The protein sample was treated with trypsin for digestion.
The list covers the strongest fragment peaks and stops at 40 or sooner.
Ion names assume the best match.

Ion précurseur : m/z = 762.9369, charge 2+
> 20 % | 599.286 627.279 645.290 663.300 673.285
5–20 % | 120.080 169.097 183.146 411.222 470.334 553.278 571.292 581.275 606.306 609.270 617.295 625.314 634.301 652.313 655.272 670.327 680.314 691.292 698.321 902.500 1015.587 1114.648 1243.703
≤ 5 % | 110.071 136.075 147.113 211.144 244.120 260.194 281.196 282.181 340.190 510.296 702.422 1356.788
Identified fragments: 147.113 -> y1, 169.097 -> b2, 260.194 -> y2, 282.181 -> b3, 411.222 -> b4, 470.334 -> y4, 510.296 -> b5, 702.422 -> y6, 902.500 -> y8, 1015.587 -> y9, 1114.648 -> y10, 1243.703 -> y11, 1356.788 -> y12
Rank 1: APIEVLAETMPILK
Confidence in the match: 90%
Theoretical neutral mass: 1523.8633 Da
Backbone bonds with an ion: 9 of 13